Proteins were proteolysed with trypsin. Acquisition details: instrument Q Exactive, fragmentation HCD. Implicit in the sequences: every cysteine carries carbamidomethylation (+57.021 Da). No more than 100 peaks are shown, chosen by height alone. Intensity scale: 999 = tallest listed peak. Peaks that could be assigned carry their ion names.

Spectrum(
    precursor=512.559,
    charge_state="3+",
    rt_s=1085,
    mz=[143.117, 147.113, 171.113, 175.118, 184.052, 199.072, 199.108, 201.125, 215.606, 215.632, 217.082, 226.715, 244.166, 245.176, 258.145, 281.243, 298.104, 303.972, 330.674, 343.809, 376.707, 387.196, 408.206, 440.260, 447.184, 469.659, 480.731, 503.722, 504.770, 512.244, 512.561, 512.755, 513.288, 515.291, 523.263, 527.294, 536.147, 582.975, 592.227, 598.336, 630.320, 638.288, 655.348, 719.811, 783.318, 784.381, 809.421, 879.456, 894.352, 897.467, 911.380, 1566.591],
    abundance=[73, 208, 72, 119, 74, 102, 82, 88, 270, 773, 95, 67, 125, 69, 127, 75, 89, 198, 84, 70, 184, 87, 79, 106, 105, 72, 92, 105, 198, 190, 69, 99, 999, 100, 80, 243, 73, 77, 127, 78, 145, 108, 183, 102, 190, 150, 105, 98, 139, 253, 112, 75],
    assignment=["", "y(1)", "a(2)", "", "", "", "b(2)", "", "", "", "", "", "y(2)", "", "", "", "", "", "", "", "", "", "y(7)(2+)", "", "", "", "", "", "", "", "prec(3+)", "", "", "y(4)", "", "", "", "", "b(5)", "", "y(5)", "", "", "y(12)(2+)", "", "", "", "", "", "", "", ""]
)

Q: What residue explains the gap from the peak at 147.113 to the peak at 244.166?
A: For a gap of 97.053, the match is proline (P), with residue mass 97.053.

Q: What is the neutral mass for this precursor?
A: By the relation M = (m/z − 1.00728) × 3, M is 1534.655 Da.

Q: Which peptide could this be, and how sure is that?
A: PTDYDEGQDDRPK - 99%

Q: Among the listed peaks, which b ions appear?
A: b2 and b5.